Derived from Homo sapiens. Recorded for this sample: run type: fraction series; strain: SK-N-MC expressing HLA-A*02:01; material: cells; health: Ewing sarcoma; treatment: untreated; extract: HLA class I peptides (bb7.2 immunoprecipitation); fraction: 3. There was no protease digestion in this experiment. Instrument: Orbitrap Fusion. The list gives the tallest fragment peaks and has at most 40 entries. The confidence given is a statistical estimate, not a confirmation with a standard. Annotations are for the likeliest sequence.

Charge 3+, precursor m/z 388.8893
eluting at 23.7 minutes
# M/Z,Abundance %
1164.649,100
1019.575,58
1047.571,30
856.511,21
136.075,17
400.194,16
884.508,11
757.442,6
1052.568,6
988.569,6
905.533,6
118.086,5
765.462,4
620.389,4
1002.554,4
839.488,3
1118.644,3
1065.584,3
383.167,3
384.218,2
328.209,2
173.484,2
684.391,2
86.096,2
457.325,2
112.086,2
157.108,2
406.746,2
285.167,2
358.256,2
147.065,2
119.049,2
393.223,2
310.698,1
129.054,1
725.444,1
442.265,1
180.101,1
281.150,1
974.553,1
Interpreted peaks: {"112.086": "immonium R-NH3", "118.086": "y1", "136.075": "immonium Y", "281.150": "y2", "285.167": "b2", "383.167": "b3-NH3", "384.218": "b6-H2O 2+", "393.223": "b6 2+", "400.194": "b3", "684.391": "b5", "765.462": "y6", "856.511": "a7", "884.508": "b7", "1019.575": "a8", "1047.571": "b8", "1164.649": "precursor"}
Sequence: RQDKRTVYV
ID confidence: 99%
Modifications: none
Share of listed intensity explained: 80%
Cleavages seen: 6 of 8
Protein's organism: Homo sapiens
Observed mass: 1163.646 Da
Order not shown by the fragments: R1-Q2, K4-R5